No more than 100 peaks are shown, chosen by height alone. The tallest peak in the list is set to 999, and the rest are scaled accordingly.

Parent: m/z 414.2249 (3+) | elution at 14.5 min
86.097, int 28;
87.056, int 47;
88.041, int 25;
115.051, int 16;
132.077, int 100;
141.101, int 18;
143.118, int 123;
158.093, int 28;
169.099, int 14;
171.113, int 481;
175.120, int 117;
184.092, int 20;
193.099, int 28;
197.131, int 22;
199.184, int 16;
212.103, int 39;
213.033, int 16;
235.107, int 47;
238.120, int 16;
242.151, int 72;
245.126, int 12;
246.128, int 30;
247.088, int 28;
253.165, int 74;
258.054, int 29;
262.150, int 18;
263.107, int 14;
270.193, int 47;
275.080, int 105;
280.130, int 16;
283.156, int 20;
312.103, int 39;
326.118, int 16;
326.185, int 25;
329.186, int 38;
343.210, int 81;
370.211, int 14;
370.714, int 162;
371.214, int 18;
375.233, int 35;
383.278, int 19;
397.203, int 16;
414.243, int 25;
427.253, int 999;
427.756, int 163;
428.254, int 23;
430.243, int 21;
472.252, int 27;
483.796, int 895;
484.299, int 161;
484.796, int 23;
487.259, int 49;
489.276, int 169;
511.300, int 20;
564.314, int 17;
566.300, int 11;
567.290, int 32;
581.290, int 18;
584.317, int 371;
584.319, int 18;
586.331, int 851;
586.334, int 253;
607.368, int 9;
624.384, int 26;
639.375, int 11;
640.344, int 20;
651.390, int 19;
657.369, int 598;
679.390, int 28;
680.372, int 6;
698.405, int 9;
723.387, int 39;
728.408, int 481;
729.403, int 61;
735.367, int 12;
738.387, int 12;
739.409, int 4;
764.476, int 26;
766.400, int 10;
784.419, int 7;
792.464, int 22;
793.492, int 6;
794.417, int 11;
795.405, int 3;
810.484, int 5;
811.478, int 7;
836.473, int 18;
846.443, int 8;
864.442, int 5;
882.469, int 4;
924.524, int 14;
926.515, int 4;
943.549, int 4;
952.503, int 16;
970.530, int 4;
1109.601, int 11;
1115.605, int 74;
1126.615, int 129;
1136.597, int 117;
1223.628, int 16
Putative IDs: {"NC[Carbamidomethyl]LLRPGSPAR": 0.99}
Calculated mass: 1239.6506 Da
Precursor mass error: +1.8 ppm
Cleavages seen: 9 of 10
Stretches of unproven order: P9-A10
Ion assignments:
86.097: imm(L/I)
87.056: a1
141.101: int(PA-28)
158.093: y1-17
169.099: int(PA)
175.120: y1
247.088: a2
258.054: b2-17
270.193: int(LR)
275.080: b2
326.185: y3-17
329.186: b5(2+)
343.210: y3
370.714: y7(2+)
371.214: y7(2+) M+1
383.278: int(LLR)
397.203: b7-18(2+)
427.253: y8(2+)
427.756: y8(2+) M+1
428.254: y8(2+) M+2
430.243: y4
483.796: y9(2+)
484.299: y9(2+) M+1
484.796: y9(2+) M+2
487.259: y5
566.300: y6-18
567.290: y6-17
584.317: y6
723.387: y7-17
836.473: y8-17
1109.601: y10-17
1126.615: y10
Further peaks fit a co-eluting peptide: VAAPNLSR (2+), giving b2 171.113, b3 242.151, y2 262.150, y3 375.233, y4 489.276, y5 586.331, y6 657.369, y7 728.408

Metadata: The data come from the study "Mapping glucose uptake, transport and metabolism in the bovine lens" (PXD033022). Source organism: Bos taurus. Proteins were cut into peptides with trypsin. Source instrument: TripleTOF 5600.